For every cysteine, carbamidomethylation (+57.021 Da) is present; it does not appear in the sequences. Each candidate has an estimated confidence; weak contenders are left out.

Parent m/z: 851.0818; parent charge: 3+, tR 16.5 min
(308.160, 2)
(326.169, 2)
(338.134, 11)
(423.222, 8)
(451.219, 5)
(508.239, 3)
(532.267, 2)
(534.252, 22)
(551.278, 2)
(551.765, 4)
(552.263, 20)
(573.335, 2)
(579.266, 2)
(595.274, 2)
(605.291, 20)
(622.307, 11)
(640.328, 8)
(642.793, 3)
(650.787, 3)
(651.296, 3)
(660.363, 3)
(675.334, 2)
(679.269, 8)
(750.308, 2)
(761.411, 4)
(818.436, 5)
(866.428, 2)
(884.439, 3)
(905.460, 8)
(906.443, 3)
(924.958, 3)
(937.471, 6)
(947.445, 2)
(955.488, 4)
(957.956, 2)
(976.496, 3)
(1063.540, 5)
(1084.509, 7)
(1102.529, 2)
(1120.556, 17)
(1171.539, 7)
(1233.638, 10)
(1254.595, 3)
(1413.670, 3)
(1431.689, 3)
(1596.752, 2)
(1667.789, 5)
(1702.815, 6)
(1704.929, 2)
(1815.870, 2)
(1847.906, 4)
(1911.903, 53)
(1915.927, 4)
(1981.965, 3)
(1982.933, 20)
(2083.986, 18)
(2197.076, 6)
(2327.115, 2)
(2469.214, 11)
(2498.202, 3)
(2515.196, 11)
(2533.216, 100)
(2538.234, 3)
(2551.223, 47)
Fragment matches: y5 573.335, y6 660.363, y7 761.411, y8 818.436, y9 905.460, y10 976.496, y11 1063.540, y11++ 532.267, y12 1120.556, y13 1233.638, y16 1596.752, y17 1667.789, y19 1911.903, y20 1982.933, y21 2083.986, y22 2197.076, b6 640.328, b8 884.439, b9 955.488, b10 1102.529, b13 1431.689, y19-CH4SO 1847.906, y19-H2O++ 947.445, b3-NH3 338.134, b4-NH3 451.219, b5-H2O 551.278, b5-NH3 552.263, b8-H2O 866.428, b9-H2O 937.471, b10-H2O 1084.509, b11-H2O 1171.539, b12-CH4SO 1254.595, b13-H2O 1413.670, parent 2551.223, internal PFAM(ox)SE 679.269
Call: QPELTAPFAM(ox)SEIGSASGTSSNKPK, probability 0.99
Chemical formula: C108H175N29O40S
Theoretical neutral mass: 2550.2272 Da
Precursor mass error: -1.4 ppm
Intensity explained: 56%
Protein: Polysaccharide export protein (Amuc_2077, B2UPB5)
Protein positions: 68-92

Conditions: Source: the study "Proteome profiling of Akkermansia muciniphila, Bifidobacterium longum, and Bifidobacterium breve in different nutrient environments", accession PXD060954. The biological material was derived from Akkermansia muciniphila ATCC BAA-835. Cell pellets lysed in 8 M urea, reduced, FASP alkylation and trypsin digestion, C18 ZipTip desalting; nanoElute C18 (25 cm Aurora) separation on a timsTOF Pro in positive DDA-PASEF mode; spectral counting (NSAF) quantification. Proteins were digested with trypsin. The experiment used timsTOF Pro as its mass spectrometer.